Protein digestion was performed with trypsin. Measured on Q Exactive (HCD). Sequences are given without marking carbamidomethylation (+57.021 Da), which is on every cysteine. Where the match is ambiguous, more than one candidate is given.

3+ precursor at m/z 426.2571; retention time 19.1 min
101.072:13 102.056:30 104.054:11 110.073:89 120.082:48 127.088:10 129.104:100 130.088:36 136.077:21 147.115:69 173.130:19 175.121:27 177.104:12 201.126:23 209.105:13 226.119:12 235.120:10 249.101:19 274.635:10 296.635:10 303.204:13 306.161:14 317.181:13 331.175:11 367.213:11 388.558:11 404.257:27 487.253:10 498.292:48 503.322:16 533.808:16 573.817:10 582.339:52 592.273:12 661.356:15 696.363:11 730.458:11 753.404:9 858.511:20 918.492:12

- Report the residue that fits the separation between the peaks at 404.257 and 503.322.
  The observed gap, 99.065, agrees with the residue mass of valine (V), 99.068.

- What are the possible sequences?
  1. IPAHQNLVTGVK (99%)

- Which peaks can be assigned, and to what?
  101.072,imm Q
110.073,imm H
129.104,y1-H2O
130.088,y1-NH3
147.115,y1
173.130,internal-VT-CO
201.126,internal-VT
209.105,internal-AH
303.204,y3
306.161,internal-PAH
331.175,b6++
388.558,y11+++
404.257,y4
498.292,y9++
503.322,y5
533.808,y10++
573.817,y11-NH3++
582.339,y11++
661.356,b6
730.458,y7
858.511,y8